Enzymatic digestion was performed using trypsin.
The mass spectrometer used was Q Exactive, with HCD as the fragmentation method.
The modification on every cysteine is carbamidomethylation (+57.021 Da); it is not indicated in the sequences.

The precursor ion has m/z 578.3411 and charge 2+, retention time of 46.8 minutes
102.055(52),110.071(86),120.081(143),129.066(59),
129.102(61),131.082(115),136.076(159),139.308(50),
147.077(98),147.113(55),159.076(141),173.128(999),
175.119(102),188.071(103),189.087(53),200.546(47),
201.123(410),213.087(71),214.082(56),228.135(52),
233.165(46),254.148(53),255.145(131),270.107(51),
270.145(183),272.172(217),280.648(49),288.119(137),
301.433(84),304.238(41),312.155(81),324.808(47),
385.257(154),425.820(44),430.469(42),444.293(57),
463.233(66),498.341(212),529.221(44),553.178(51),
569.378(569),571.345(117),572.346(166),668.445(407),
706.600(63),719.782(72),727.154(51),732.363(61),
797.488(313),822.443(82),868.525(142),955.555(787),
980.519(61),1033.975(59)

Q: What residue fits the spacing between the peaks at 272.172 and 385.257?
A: Gap 113.085: leucine or isoleucine (L/I), residue mass 113.084.

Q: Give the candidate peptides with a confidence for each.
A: SLSAEVAIIPR
Certainty: 99%

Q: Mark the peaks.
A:
m/z 175.119: y1 +R
m/z 272.172: y2 +P
m/z 385.257: y3 +I
m/z 498.341: y4 +I
m/z 569.378: y5 +A
m/z 668.445: y6 +V
m/z 797.488: y7 +E
m/z 868.525: y8 +A
m/z 955.555: y9 +S
m/z 201.123: b2 +SL
m/z 255.145: y2-NH3
m/z 270.145: b3-H2O
m/z 173.128: a2
m/z 131.082: int SA-CO
m/z 159.076: int SA
m/z 270.107: int SAE-H2O
m/z 288.119: int SAE
m/z 102.055: imm E

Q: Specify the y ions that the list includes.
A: y1, y2, y3, y4, y5, y6, y7, y8 and y9.

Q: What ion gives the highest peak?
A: The signal at m/z 173.128 is annotated a2: the first 2 residues (SL), charge 1+, minus CO.